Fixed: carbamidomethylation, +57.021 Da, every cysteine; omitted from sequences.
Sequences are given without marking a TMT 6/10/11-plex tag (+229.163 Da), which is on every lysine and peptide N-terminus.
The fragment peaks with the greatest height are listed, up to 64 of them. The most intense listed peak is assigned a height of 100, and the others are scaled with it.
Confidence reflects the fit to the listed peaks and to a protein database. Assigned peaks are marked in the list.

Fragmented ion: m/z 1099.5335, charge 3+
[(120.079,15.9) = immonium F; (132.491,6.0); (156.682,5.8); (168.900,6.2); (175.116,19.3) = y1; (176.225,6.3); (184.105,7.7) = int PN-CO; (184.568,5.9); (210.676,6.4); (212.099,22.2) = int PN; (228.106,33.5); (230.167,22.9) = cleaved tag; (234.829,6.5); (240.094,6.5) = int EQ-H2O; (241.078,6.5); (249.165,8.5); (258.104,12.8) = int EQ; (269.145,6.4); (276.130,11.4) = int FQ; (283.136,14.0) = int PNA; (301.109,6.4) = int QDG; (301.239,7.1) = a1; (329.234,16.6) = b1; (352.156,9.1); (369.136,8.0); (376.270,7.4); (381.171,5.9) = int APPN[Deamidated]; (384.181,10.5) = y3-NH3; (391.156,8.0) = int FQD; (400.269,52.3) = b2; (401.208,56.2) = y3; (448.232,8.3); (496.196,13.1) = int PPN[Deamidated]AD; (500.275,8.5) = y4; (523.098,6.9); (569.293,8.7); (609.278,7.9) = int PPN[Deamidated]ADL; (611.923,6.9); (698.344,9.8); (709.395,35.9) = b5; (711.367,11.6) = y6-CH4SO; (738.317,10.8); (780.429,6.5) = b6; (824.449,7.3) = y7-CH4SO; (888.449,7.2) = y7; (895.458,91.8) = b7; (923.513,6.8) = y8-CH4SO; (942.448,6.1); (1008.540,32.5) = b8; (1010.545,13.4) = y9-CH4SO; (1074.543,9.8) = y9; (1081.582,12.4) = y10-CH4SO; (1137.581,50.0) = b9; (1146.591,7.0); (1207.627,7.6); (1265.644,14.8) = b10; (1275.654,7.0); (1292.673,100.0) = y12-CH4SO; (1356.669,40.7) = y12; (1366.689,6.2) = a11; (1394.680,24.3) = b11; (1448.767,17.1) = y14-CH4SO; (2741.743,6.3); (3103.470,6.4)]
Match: VAPPN[Deamidated]ADLEQEFQDGVPNASVIM[Oxidation]QVPER (almost certain)
Formula: C140[13C]4H227N36[15N]O49S; Precursor mass error: -13.5 ppm; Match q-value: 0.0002; Protein: Mitochondrial fission factor (Mff, Q6PCP5); Precursor neutral mass: 3295.579 Da

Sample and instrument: Biological source: Mus musculus. Conditions of this sample: run type: fraction series; material: striatum; mixed conditions: vehicle + L-dopa and sitagliptin + L-dopa; fraction: fraction 05. Peptides were generated by digestion with trypsin. The peptide ions were fragmented by HCD; the mass spectrometer was Orbitrap Exploris 240.